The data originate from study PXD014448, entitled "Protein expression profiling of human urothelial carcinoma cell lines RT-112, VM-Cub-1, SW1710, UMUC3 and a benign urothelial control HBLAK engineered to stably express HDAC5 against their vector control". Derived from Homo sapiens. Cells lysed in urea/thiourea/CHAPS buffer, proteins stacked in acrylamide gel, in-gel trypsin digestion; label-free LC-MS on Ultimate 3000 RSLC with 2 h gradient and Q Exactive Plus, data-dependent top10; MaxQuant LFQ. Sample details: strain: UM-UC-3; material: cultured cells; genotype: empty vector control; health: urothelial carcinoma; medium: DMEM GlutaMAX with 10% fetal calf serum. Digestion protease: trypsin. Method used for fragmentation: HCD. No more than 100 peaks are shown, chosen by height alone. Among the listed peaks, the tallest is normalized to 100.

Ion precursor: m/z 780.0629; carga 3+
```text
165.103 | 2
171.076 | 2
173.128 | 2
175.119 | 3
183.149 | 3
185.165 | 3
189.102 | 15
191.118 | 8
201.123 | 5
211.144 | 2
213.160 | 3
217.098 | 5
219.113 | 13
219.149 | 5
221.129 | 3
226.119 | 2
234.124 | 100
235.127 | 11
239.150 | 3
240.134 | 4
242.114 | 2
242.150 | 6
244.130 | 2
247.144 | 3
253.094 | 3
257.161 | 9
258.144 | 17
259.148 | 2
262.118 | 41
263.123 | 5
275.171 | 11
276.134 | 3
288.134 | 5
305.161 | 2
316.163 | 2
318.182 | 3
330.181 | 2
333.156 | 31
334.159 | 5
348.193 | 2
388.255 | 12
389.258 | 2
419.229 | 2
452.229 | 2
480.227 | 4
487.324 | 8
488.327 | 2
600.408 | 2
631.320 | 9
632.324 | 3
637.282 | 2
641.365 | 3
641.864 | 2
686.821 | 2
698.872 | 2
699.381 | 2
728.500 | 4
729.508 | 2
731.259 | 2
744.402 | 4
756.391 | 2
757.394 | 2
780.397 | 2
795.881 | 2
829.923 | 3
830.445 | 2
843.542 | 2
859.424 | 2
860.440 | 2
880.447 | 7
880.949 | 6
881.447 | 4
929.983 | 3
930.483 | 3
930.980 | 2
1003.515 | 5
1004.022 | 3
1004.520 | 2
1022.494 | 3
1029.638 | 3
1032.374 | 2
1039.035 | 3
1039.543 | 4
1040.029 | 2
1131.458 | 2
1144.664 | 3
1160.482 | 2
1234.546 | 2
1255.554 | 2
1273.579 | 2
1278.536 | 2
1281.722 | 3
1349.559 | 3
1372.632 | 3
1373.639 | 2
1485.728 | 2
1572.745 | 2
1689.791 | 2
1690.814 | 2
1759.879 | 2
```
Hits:
  [Carbamidomethyl]-GFAFVTFDDHDSVDKIVIQK - likely, 70%
Identified fragments:
a2: 234.124
b2: 262.118
b3: 333.156
y2-NH3: 258.144
int(FA): 219.113
y3: 388.255
a2 M+1: 235.127
y2: 275.171
y2-H2O: 257.161
int(FA-CO): 191.118
y4: 487.324
y15²⁺: 880.447
int(IQ): 242.150
y15²⁺ M+1: 880.949
int(FV-CO): 219.149
b3 M+1: 334.159
b2 M+1: 263.123
int(VT): 201.123
y17²⁺: 1003.515
y18²⁺ M+1: 1039.543
b4: 480.227
y6: 728.500
y15²⁺ M+2: 881.447
int(IV-CO): 185.165
y10: 1144.664
y16²⁺: 929.983
y16²⁺ M+1: 930.483
y9: 1029.638
y17²⁺ M+1: 1004.022
int(IV): 213.160
int(FV): 247.144
y11²⁺: 641.365
int(DH): 253.094
int(AFV): 318.182
y18²⁺: 1039.035
y11: 1281.722
y14²⁺: 829.923
y5: 600.408
int(DK): 244.130
y12²⁺: 698.872
int(AFVT): 419.229
y4 M+1: 488.327
y2-NH3 M+1: 259.148
int(VT-CO): 173.128
int(FVT): 348.193
y3 M+1: 389.258
y13²⁺: 756.391
a3: 305.161
a4: 452.229
y11²⁺ M+1: 641.864
y15: 1759.879
y16²⁺ M+2: 930.980
y6 M+1: 729.508
int(FVT-H2O): 330.181
y17²⁺ M+2: 1004.520